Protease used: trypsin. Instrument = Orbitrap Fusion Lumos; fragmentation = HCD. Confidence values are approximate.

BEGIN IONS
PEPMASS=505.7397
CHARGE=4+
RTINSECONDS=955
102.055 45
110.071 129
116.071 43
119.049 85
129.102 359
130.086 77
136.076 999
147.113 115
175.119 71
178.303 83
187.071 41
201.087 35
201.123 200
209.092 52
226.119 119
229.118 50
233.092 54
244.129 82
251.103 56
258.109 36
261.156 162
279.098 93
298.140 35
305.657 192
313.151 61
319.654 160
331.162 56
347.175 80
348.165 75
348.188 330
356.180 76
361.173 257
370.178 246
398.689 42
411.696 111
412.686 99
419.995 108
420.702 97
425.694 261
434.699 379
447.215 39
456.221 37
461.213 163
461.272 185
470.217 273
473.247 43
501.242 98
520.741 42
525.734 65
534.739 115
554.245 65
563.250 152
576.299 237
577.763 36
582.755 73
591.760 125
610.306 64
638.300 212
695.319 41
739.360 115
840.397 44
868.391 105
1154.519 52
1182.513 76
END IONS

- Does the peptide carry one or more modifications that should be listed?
  None to report.

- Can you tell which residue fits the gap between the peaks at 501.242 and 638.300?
  The gap amounts to 137.058; the matching residue is histidine (H) at residue mass 137.059.

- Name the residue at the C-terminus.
  K = lysine.

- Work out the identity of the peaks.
  y1 +K	147.11
y2 +N	261.16
y3 +S	348.19
y4 +I	461.27
y5 +D	576.30
b5	501.24
b6 +H	638.30
b6++	319.65
b7++ +T	370.18
b8 +E	868.39
b8++	434.70
b9++ +A	470.22
b10++ +E	534.74
b11++ +G	563.25
b12 +G	1182.51
b12++	591.76
y1-H2O	129.10
y1-NH3	130.09
y2-NH3	244.13
y3-NH3	331.16
b7-H2O++	361.17
b8-H2O++	425.69
b9-H2O++	461.21
b10-H2O++	525.73
b11-H2O++	554.25
b12-H2O++	582.76
a5	473.25
a6	610.31
a8	840.40
a12	1154.52
int(GE)	187.07
int(EA)	201.09
int(IS)	201.12
int(DI)	229.12
int(YD-CO)	251.10
int(AEG)	258.11
int(YD)	279.10
immonium E	102.06
immonium H	110.07
immonium Y	136.08

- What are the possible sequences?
  GTRGEHTEAEGGVYDISNK (almost certain)

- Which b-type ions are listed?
  b5, b6, b7, b8, b9, b10, b11 and b12.

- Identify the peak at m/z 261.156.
  The peak at m/z 261.156 comes from y2, that is, the last 2 residues (NK), charge 1+.

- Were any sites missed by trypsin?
  The number of missed sites is 1: after R3.